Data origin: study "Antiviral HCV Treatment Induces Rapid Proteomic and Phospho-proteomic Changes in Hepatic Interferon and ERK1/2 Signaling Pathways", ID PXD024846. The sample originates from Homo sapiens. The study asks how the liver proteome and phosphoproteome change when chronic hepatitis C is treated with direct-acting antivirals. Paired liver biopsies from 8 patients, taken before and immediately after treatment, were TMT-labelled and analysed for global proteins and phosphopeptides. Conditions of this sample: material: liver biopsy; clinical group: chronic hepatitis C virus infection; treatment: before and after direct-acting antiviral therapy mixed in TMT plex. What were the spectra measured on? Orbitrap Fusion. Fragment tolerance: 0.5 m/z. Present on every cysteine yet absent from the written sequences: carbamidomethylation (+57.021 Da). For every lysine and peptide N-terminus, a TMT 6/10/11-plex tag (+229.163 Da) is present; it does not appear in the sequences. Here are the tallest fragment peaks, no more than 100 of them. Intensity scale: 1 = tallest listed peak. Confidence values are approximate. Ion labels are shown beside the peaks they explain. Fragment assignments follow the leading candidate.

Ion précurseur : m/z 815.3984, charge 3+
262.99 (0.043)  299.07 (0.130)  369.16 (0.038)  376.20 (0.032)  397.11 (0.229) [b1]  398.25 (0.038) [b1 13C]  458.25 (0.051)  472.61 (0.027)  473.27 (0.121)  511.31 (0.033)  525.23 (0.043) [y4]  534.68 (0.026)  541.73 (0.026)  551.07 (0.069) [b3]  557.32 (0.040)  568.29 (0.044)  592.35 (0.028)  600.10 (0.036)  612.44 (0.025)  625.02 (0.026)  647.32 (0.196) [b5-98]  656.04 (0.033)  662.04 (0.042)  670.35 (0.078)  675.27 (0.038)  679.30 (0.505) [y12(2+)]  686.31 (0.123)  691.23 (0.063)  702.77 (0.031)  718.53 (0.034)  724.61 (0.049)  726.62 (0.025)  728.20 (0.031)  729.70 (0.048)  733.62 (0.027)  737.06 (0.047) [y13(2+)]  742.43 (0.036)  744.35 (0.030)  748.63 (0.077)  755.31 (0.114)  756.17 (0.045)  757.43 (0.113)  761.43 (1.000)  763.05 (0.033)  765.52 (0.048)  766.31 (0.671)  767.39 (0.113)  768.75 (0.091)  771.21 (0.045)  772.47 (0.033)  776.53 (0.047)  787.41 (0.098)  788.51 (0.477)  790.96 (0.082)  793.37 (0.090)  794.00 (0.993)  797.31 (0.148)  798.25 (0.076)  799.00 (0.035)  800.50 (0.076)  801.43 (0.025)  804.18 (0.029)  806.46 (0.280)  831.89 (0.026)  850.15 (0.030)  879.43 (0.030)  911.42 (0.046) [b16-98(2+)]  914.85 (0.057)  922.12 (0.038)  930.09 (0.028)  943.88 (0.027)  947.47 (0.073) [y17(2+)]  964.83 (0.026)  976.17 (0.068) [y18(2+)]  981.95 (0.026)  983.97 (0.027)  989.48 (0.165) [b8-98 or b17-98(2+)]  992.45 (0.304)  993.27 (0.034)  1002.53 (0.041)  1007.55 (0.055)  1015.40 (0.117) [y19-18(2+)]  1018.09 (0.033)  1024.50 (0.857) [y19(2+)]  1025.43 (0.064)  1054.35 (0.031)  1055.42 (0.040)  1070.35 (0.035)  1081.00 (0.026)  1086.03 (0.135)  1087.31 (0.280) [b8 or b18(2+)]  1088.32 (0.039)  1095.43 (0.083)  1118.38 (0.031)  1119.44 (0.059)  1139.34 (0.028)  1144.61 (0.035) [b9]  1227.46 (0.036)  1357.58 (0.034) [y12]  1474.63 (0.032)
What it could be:
1. S(ph)PGPPQVDGTPTM(ox)SLERPPR (confidence 0.99)
Modified residues: phosphorylation on S1 and oxidation on M13; Elemental formula: C98[13C]4H168N28[15N]O36PS; Precursor error: -1.5 ppm; Matched intensity: 27%; Backbone bonds with an ion: 7 of 19; Residues whose order the peaks leave open: P4-V7, T10-E16, R17-R20